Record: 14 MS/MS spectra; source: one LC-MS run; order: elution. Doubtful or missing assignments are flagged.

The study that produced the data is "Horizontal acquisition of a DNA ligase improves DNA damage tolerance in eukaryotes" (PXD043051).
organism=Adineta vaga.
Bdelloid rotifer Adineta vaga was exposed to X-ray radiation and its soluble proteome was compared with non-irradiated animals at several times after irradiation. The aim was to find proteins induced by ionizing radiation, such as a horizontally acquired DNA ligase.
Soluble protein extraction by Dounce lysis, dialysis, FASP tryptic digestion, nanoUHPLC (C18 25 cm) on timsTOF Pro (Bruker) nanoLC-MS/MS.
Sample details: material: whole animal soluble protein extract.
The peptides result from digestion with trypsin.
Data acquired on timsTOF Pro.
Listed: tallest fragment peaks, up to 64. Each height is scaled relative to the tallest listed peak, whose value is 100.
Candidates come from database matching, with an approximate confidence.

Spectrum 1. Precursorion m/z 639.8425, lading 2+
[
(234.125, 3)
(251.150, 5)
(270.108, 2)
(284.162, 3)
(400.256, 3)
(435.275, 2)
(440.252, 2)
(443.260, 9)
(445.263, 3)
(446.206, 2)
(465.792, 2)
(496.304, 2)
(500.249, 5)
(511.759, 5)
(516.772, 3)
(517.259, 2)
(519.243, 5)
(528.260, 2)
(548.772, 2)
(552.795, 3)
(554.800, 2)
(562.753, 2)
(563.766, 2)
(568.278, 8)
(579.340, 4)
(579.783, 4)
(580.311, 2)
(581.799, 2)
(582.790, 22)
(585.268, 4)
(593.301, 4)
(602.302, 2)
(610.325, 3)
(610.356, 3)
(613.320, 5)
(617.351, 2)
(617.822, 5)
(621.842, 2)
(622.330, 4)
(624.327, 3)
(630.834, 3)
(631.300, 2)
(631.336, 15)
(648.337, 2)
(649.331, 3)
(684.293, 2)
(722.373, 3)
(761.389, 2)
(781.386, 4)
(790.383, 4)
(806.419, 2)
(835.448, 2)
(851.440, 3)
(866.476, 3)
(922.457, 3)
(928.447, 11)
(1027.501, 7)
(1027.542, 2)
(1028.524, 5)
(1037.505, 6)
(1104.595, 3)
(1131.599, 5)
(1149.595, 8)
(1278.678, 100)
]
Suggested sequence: KLDTAHLSEHK
Confidence: 75%
Runners-up: nothing close
Marked peaks:
- 500.25: y4
- 1037.51: y9
- 866.48: b8
- 440.25: b4-H2O
- 649.33: b6-NH3
- 630.83: prec-H2O 2+
- 631.34: prec-NH3 2+
- 1278.68: prec

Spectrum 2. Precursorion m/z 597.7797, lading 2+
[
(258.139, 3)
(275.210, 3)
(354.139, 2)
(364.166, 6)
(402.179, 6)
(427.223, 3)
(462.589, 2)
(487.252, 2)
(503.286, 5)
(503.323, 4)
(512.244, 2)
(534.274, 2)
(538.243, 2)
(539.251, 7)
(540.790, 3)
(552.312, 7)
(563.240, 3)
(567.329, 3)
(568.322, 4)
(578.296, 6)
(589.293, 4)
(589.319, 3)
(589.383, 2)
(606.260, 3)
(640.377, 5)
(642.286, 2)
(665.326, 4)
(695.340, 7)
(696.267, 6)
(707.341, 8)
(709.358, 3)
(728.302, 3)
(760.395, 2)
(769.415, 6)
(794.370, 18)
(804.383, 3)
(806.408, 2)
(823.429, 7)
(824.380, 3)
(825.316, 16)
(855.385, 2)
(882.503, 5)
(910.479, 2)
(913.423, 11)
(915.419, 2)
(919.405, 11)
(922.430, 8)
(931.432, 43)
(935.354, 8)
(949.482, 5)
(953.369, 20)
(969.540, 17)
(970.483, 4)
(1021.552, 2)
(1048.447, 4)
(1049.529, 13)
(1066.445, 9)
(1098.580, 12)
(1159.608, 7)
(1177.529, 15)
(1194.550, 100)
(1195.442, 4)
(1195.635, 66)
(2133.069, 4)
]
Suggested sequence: KLQEC[+57.0215]MEEK
Confidence: 90%
Runners-up: nothing close
Calculated mass: 1193.5420 Da
Order not fixed by the main ion series: C5-E7
Marked peaks:
- 696.27: y5
- 825.32: y6
- 953.37: y7
- 1066.45: y8
- 919.41: b7
- 1048.45: b8
- 935.35: y7-H2O
- 642.29: b5-NH3
- 1194.55: prec
Probable second peptide in the scan: TYHSETLC[+57.0215]GK [z=2] - y3 364.17, b3 402.18, y5 578.30, y6 707.34, y7 794.37, y8 931.43

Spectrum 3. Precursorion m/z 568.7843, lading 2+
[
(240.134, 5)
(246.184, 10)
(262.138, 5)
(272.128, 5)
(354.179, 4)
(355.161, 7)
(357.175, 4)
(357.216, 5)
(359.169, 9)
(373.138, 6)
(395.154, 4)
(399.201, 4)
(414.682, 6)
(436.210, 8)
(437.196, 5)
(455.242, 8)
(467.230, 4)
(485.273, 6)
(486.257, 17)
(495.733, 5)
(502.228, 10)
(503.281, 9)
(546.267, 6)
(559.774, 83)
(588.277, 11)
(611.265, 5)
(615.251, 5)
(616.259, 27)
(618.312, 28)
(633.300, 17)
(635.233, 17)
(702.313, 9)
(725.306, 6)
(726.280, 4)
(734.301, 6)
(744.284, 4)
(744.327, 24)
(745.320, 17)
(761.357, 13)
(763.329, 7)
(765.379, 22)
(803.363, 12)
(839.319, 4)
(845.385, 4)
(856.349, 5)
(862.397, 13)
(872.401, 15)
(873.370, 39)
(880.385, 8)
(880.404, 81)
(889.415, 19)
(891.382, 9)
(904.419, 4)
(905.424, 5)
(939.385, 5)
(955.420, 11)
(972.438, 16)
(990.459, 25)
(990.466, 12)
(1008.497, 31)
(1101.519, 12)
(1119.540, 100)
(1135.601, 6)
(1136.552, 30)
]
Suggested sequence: QKDFDQEVK
Confidence: 99%
Runners-up: nothing close
Calculated mass: 1135.5510 Da
Order not fixed by the main ion series: Q6-E7
Marked peaks:
- 246.18: y2
- 503.28: y4
- 618.31: y5
- 765.38: y6
- 880.40: y7
- 1008.50: y8
- 891.38: b7
- 990.46: b8
- 495.73: b8 2+
- 357.22: y3-H2O
- 485.27: y4-H2O
- 486.26: y4-NH3
- 862.40: y7-H2O
- 240.13: b2-NH3
- 354.18: b3-H2O
- 355.16: b3-NH3
- 502.23: b4-NH3
- 744.33: b6-H2O
- 745.32: b6-NH3
- 873.37: b7-H2O
- 437.20: b7-H2O 2+
- 972.44: b8-H2O
- 559.77: prec-H2O 2+
- 1136.55: prec
- 357.18: QEV internal
- 373.14: DQE internal

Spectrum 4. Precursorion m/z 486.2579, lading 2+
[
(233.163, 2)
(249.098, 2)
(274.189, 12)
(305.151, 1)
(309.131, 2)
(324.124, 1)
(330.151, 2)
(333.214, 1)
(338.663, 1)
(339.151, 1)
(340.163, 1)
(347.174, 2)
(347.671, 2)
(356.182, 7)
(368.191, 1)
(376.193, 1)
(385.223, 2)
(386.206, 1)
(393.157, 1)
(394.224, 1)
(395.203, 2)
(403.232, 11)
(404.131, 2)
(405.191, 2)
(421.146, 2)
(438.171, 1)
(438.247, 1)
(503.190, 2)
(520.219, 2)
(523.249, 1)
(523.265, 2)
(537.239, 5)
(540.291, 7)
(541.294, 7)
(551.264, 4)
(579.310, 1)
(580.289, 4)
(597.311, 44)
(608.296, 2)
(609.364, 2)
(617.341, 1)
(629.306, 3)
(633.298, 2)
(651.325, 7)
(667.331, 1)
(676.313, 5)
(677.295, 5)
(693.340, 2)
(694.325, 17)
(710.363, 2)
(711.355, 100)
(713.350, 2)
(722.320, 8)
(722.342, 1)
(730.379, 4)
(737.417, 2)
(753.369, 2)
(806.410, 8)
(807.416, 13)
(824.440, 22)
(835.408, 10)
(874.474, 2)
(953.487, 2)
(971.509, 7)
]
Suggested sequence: FLNGHEVR
Confidence: 98%
Runners-up: nothing close
Calculated mass: 970.4985 Da
Order not fixed by the main ion series: V7-R8
Marked peaks:
- 274.19: y2
- 403.23: y3
- 540.29: y4
- 597.31: y5
- 711.36: y6
- 356.18: y6 2+
- 824.44: y7
- 385.22: y3-H2O
- 386.21: y3-NH3
- 523.27: y4-NH3
- 580.29: y5-NH3
- 693.34: y6-H2O
- 694.33: y6-NH3
- 347.17: y6-H2O 2+
- 347.67: y6-NH3 2+
- 807.42: y7-NH3
- 233.16: a2
- 971.51: prec
- 309.13: NGH internal

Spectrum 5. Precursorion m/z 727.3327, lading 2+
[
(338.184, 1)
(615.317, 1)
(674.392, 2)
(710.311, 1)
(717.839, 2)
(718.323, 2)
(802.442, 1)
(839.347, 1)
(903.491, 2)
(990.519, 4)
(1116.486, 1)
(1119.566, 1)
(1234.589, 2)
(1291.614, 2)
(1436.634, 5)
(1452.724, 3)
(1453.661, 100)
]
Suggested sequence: RLTDEEDQEYR
Confidence: 80%
Runners-up: nothing close
Marked peaks:
- 338.18: y2
- 710.31: y5
- 839.35: y6
- 615.32: b5
- 1116.49: b9
- 718.32: prec-H2O 2+
- 1453.66: prec

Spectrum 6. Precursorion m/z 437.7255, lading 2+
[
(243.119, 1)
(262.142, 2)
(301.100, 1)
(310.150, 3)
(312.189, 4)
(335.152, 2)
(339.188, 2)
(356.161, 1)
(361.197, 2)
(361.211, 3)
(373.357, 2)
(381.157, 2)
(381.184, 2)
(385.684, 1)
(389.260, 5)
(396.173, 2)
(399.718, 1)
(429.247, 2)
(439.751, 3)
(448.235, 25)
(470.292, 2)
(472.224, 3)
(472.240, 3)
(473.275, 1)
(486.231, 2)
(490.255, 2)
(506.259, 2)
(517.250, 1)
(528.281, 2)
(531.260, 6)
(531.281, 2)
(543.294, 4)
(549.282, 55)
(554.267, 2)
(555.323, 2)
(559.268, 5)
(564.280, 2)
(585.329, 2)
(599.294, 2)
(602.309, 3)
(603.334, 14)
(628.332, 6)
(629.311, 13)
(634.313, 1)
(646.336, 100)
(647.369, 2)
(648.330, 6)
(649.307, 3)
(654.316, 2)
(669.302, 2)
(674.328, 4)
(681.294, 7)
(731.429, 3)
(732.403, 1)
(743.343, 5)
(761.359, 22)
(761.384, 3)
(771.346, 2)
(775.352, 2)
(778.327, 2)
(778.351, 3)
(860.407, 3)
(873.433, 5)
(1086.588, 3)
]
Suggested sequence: IDPTLC[+57.0215]R
Confidence: 90%
Runners-up: nothing close
Calculated mass: 873.4378 Da
Order not fixed by the main ion series: C6-R7
Marked peaks:
- 335.15: y2
- 448.24: y3
- 549.28: y4
- 646.34: y5
- 761.36: y6
- 381.18: y6 2+
- 628.33: y5-H2O
- 629.31: y5-NH3
- 743.34: y6-H2O
- 472.22: PTLC[+57.0215] internal

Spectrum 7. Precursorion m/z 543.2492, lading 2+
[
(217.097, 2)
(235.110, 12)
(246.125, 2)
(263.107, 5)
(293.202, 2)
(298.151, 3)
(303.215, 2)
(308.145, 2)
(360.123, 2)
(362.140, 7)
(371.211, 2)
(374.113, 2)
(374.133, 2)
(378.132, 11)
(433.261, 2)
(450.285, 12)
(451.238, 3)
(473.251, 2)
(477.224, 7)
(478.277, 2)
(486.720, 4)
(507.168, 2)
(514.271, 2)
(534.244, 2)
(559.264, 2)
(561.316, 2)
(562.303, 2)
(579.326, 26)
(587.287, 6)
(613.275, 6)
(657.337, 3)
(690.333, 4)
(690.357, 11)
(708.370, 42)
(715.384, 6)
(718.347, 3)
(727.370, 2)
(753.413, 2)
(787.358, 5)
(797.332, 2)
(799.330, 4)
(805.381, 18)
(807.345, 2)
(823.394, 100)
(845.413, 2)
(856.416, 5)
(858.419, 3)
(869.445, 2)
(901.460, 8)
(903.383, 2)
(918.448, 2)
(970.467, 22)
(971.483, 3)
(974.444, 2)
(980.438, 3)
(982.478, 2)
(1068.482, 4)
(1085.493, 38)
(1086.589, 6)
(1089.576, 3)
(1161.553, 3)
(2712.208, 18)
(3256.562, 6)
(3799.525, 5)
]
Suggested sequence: DFDEEFKR
Confidence: 98%
Runners-up: nothing close
Calculated mass: 1084.4825 Da
Order not fixed by the main ion series: K7-R8
Marked peaks:
- 303.22: y2
- 450.29: y3
- 579.33: y4
- 708.37: y5
- 823.39: y6
- 970.47: y7
- 263.11: b2
- 378.13: b3
- 507.17: b4
- 433.26: y3-NH3
- 561.32: y4-H2O
- 562.30: y4-NH3
- 690.36: y5-H2O
- 805.38: y6-H2O
- 477.22: y7-NH3 2+
- 360.12: b3-H2O
- 235.11: a2
- 534.24: prec-H2O 2+
- 1085.49: prec

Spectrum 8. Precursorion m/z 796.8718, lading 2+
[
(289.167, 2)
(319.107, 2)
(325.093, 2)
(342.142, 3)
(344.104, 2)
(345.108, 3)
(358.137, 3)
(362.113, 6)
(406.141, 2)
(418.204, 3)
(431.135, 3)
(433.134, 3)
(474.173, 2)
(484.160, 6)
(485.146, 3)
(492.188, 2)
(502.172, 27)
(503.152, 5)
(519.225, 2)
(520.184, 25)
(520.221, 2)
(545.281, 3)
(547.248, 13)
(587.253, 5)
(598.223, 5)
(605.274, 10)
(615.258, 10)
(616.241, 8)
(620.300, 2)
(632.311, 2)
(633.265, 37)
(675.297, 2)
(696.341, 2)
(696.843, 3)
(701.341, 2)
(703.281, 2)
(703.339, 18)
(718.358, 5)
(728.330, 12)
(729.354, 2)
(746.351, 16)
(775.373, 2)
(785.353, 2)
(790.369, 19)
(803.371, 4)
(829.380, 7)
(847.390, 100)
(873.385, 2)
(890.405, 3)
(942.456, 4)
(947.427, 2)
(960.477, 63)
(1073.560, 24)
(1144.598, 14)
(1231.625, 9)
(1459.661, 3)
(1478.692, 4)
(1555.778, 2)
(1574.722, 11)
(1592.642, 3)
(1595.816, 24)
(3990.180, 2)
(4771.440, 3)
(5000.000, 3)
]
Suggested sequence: NFQENITHSDIM[+15.9949]K
Confidence: 50%
Runners-up: nothing close
Marked peaks:
- 960.48: y8
- 1478.69: y12
- 519.23: b4
- 633.27: b5
- 746.35: b6
- 847.39: b7
- 942.46: y8-H2O
- 615.26: b5-H2O
- 616.24: b5-NH3
- 728.33: b6-H2O
- 829.38: b7-H2O

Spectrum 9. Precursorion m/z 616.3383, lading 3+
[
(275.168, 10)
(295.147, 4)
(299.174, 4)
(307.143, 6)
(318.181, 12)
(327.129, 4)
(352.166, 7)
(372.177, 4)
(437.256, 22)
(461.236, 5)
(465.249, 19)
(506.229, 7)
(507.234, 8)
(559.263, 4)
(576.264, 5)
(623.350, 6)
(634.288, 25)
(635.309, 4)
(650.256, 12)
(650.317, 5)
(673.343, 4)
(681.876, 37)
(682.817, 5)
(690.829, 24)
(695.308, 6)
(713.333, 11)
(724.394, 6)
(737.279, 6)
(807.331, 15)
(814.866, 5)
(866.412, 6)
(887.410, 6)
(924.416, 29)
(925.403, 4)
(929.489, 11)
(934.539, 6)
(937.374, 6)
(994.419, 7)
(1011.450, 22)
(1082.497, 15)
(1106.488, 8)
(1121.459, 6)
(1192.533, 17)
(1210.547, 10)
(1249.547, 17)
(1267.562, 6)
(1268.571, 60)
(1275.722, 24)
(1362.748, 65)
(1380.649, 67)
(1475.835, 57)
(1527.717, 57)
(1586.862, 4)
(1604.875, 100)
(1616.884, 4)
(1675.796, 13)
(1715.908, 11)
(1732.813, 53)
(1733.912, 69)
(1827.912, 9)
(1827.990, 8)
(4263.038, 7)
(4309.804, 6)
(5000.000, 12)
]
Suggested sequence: IEELSGQRPLTAITYR
Confidence: 95%
Runners-up: nothing close
Calculated mass: 1845.9949 Da
Order not fixed by the main ion series: G6-R8, P9-L10, A12-R16
Marked peaks:
- 623.35: y5
- 724.39: y6
- 934.54: y8
- 1275.72: y11
- 1362.75: y12
- 681.88: y12 2+
- 1475.84: y13
- 1604.88: y14
- 1733.91: y15
- 372.18: b3
- 1586.86: y14-H2O
- 1715.91: y15-H2O

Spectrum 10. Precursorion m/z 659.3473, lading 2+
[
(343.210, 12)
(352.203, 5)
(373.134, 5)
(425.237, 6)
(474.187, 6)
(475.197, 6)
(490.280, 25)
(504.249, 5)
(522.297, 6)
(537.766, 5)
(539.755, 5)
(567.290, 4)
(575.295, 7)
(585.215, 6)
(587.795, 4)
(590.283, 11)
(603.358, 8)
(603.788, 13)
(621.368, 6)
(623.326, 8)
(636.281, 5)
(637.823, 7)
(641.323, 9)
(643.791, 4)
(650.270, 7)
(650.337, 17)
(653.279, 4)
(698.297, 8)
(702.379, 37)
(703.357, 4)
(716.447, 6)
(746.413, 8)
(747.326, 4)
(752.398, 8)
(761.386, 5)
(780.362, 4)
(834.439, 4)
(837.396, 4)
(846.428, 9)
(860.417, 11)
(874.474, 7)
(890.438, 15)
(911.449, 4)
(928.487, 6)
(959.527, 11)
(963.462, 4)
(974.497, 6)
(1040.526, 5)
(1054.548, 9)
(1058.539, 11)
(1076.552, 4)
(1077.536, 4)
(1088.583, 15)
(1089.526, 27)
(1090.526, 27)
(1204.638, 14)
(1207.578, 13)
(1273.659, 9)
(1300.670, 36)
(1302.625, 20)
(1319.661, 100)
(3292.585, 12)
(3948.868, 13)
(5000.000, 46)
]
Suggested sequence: QTEDQLIFPAR
Confidence: 98%
Runners-up: nothing close
Calculated mass: 1316.6725 Da
Order not fixed by the main ion series: Q1-T2, P9-R11
Marked peaks:
- 343.21: y3
- 490.28: y4
- 603.36: y5
- 716.45: y6
- 959.53: y8
- 1088.58: y9
- 474.19: b4
- 585.22: b5-NH3
- 698.30: b6-NH3
- 650.34: prec-H2O 2+

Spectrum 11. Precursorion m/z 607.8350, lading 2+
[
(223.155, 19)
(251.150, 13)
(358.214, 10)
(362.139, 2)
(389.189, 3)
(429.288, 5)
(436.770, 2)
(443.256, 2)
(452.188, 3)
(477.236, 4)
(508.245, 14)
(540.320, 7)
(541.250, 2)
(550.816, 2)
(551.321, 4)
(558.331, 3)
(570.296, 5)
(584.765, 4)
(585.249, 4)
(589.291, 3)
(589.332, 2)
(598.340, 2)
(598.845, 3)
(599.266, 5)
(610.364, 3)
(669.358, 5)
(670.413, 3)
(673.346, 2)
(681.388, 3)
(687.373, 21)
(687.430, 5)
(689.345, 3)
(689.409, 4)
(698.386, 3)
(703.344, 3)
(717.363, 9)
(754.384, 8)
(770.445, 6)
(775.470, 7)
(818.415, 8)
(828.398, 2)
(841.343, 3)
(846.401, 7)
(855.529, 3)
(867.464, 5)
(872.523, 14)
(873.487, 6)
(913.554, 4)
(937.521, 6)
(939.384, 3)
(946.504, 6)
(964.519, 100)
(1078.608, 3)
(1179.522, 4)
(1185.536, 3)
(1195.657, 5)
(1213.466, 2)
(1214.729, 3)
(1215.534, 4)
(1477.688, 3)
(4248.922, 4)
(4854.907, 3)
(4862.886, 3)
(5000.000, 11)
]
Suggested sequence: HIPLFVTEMK
Confidence: 95%
Runners-up: nothing close
Calculated mass: 1213.6529 Da
Order not fixed by the main ion series: H1-I2, F5-V6, T7-E8, M9-K10
Marked peaks:
- 508.25: y4
- 754.38: y6
- 867.46: y7
- 964.52: y8
- 251.15: b2
- 937.52: b8
- 389.19: y3-H2O
- 946.50: y8-H2O
- 689.41: b6-H2O
- 223.16: a2
- 358.21: PLF internal
- 362.14: TEM internal
- 477.24: FVTE internal
- 558.33: PLFVT internal
- 687.37: PLFVTE internal

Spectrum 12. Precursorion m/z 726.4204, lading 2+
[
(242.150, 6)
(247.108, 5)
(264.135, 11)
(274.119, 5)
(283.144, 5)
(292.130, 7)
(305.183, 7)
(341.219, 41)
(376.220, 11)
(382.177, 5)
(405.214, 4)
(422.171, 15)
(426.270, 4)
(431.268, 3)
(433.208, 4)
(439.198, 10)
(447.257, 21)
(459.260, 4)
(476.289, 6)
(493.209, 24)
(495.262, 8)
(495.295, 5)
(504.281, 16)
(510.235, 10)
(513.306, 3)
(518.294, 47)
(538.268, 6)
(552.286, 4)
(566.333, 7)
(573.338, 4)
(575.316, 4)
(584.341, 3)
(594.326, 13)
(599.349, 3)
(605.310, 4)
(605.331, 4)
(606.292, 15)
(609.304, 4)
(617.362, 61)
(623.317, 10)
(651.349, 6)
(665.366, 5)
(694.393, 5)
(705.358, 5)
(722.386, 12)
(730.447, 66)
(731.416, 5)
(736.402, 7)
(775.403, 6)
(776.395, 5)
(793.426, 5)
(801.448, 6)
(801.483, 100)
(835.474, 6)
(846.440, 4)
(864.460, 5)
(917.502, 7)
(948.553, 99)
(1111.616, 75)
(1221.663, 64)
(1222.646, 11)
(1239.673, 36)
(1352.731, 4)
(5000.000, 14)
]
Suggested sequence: VIQYFALVAAASAK
Confidence: 50%
Runners-up: VIQYFALVAAAGTK, probability 45%
The evidence is split between these peptides.
Marked peaks under the best match:
- 305.18: y3
- 376.22: y4
- 447.26: y5
- 518.29: y6
- 617.36: y7
- 730.45: y8
- 801.48: y9
- 948.55: y10
- 1111.62: y11
- 1239.67: y12
- 341.22: b3
- 504.28: b4
- 651.35: b5
- 722.39: b6
- 835.47: b7
- 599.35: y7-H2O
- 1221.66: y12-H2O
- 1222.65: y12-NH3
- 705.36: b6-NH3
- 476.29: a4
- 694.39: a6
- 242.15: IQ internal
- 264.14: QY-CO internal
- 292.13: QY internal
- 382.18: YFA internal
- 405.21: IQY internal
- 431.27: FALV internal
- 439.20: QYF internal
- 495.26: YFAL internal
- 510.24: QYFA internal
- 552.29: IQYF internal

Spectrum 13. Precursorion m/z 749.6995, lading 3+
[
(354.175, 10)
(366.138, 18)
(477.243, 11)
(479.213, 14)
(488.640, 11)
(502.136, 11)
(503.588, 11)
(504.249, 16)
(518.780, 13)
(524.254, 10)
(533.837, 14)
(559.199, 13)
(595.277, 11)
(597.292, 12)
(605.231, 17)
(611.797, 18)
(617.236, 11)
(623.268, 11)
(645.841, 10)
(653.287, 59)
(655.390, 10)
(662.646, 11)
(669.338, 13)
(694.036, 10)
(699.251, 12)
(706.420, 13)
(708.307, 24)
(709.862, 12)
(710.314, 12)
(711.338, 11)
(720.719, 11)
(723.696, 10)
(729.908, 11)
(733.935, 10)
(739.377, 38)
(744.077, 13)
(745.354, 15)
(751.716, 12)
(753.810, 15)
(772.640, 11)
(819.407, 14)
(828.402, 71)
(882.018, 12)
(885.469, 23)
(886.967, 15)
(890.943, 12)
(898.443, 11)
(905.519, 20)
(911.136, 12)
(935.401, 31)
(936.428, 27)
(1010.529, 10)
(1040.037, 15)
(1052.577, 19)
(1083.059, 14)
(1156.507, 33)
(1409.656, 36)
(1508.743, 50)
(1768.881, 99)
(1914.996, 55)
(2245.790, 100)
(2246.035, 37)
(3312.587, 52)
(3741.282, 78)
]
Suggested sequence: SDYILFVTSVDRPFSESER
Confidence: 70%
Runners-up: nothing close
Marked peaks:
- 504.25: y8 2+
- 1409.66: y12
- 1508.74: y13
- 828.40: y14 2+
- 1768.88: y15
- 479.21: b4
- 819.41: y14-H2O 2+

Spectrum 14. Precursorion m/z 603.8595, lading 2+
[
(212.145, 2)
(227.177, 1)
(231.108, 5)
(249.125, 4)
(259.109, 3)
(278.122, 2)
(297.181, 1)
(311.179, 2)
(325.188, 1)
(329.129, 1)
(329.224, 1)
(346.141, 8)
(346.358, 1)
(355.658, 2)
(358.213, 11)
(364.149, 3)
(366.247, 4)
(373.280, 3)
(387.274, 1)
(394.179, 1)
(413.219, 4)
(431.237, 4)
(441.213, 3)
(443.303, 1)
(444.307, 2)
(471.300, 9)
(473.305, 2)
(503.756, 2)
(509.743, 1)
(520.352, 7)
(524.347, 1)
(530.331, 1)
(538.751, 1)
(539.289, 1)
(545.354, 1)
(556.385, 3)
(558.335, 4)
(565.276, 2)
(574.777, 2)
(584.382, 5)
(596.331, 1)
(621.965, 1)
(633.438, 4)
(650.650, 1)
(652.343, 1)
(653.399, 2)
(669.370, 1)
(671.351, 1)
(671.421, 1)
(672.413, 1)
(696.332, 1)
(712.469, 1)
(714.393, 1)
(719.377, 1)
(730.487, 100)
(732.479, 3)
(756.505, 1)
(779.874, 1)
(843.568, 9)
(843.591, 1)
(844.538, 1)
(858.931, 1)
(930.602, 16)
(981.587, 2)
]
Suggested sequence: EFSIPLFILK
Confidence: 95%
Runners-up: nothing close
Calculated mass: 1205.7060 Da
Order not fixed by the main ion series: E1-F2, I8-K10
Marked peaks:
- 373.28: y3
- 520.35: y4
- 633.44: y5
- 730.49: y6
- 843.57: y7
- 930.60: y8
- 364.15: b3
- 530.33: y9-H2O 2+
- 259.11: b2-H2O
- 346.14: b3-H2O
- 669.37: b6-H2O
- 249.13: a2
- 227.18: IL internal
- 358.21: PLF internal
- 471.30: IPLF internal
- 584.38: PLFIL internal